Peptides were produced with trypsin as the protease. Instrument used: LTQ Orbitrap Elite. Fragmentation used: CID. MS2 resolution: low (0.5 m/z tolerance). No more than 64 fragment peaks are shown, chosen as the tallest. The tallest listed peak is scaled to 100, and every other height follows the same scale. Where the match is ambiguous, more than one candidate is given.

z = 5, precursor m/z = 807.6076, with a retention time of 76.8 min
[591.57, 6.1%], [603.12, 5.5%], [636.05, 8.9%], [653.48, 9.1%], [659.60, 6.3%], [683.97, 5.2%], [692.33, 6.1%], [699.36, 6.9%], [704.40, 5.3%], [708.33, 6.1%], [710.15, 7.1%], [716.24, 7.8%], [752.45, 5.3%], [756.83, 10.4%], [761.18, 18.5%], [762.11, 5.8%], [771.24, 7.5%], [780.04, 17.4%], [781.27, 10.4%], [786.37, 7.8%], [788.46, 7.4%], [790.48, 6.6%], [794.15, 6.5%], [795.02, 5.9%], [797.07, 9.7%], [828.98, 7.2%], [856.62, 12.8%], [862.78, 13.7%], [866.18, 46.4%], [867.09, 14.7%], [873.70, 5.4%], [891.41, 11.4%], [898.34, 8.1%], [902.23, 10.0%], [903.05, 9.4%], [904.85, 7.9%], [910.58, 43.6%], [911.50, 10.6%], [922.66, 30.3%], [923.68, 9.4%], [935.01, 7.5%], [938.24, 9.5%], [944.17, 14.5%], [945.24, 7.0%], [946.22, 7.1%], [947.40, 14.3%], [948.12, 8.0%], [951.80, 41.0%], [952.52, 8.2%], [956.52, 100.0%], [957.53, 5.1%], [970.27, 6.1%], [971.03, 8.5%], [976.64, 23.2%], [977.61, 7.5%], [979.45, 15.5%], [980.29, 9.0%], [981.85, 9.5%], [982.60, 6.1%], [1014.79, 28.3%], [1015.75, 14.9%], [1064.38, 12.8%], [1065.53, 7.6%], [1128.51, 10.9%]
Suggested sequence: IVSEFGRDANDTGSTEVQVALLTAQINHLQGHFAEHK via the M+1 peak [more likely than not]
Neutral mass: 4033.002 Da (M+1 peak)
Fragment ions: 866.18 (y15(2+)) | 922.66 (y16(2+)) | 1014.79 (y18(2+)) | 891.41 (y24(3+)) | 910.58 (y25(3+)) | 653.48 (b12(2+))